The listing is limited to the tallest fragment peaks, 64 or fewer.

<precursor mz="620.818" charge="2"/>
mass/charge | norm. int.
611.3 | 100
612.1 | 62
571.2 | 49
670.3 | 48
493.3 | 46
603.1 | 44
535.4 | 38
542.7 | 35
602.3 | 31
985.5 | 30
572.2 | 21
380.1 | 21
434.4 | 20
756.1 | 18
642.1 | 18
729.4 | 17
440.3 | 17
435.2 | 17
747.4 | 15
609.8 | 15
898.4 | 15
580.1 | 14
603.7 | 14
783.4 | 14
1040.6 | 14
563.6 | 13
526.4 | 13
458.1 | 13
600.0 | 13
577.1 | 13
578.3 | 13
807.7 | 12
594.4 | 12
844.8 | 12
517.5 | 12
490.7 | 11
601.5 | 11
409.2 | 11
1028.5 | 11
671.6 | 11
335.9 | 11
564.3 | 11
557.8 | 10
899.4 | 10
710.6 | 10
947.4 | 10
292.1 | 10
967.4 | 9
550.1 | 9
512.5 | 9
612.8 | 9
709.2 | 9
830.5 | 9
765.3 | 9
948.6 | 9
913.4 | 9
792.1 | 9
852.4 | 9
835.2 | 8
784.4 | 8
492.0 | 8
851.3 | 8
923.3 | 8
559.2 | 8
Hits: {"GVVSDIVHDSGR": "secure, 99%"}
Modified residues: none
Theoretical neutral mass: 1239.6208 Da
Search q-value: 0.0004
Measured neutral mass: 1239.621 Da
Labelled peaks: y6 2+ (335.9), b5 (458.1), y9 2+ (493.3), y10 2+ (542.7), y5 (571.2), y5 isotope (572.2), y6 (670.3), y7 (783.4), y7 isotope (784.4), y8 (898.4), y8 isotope (899.4), y9-H2O (967.4), y9 (985.5)

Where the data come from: Taxonomy: Ceratopteris richardii. Protein cleavage by trypsin. Spectra from Orbitrap Fusion. Fragment m/z values are accurate only to about 0.5.